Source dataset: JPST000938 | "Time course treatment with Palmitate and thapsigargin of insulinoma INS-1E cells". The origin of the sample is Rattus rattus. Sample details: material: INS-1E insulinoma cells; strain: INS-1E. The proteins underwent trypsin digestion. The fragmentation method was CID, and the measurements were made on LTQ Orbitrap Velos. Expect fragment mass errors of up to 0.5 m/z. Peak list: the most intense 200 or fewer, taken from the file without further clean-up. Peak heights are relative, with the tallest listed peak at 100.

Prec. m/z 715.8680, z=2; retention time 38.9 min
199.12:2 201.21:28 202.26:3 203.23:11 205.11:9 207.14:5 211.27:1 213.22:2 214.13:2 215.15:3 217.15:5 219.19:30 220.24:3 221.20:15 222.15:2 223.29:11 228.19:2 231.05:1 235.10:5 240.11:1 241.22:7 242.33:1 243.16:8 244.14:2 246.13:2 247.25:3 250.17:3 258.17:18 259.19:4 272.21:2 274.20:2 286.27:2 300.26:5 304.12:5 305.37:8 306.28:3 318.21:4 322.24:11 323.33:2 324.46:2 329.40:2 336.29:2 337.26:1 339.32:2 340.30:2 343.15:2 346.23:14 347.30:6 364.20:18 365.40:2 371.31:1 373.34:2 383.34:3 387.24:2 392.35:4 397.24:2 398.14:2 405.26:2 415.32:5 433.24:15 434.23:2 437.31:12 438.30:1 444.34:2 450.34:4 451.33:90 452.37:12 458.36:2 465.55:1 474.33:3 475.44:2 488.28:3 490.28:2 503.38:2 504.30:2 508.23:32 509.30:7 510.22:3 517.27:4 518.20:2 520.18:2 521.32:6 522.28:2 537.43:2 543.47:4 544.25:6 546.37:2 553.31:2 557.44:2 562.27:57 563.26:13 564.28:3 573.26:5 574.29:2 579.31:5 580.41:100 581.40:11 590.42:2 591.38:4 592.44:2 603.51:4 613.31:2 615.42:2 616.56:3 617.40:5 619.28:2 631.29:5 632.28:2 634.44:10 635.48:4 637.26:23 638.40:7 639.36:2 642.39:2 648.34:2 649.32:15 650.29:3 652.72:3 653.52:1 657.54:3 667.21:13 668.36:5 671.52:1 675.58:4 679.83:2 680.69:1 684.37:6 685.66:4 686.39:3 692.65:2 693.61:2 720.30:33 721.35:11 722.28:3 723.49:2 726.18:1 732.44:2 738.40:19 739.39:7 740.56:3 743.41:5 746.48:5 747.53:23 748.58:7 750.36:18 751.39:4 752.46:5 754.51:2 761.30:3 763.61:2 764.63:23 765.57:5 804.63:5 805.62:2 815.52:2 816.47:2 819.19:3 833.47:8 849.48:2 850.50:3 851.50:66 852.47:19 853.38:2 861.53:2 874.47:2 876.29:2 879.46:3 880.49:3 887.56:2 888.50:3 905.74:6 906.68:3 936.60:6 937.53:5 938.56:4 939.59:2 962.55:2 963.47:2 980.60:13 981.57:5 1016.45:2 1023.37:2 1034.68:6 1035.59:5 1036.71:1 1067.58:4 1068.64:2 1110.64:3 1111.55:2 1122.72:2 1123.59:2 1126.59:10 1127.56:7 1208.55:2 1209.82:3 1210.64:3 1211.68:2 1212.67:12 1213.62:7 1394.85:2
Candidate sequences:
* [Acetyl]-SSFSESALEK[iTRAQ8plex]	99%
Modified residues: acetylation on the N-terminus and an iTRAQ 8-plex tag on K10
Formula: C55[13C]7H99N14[15N]O23
Monoisotopic mass: 1429.7243 Da
Precursor mass error: -2.0 ppm
From protein: Regulation of nuclear pre-mRNA domain-containing protein (Rprd1b, B5DEK0)
Protein positions: 2-11
Observed mass: 1429.721 Da
Labelled peaks:
ion	m/z
b2	217.15
a3	336.29
b3-H2O	346.23
b3	364.20
b4-H2O	433.24
b4-H2O M+1	434.23
y1 or b4	451.33
b5-H2O	562.27
b5-H2O M+1	563.26
y2	580.41
y2 M+1	581.40
b6-H2O	649.32
b6-H2O M+1	650.29
b6	667.21
b6 M+1	668.36
b7-H2O	720.30
b7-H2O M+1	721.35
b7	738.40
b7 M+1	739.39
y4-NH3	747.53
y4-NH3 M+1	748.58
y4	764.63
y4 M+1	765.57
b8-H2O	833.47
y5 or b8	851.50
y6 or b9	980.60
y7	1067.58
y7 M+1	1068.64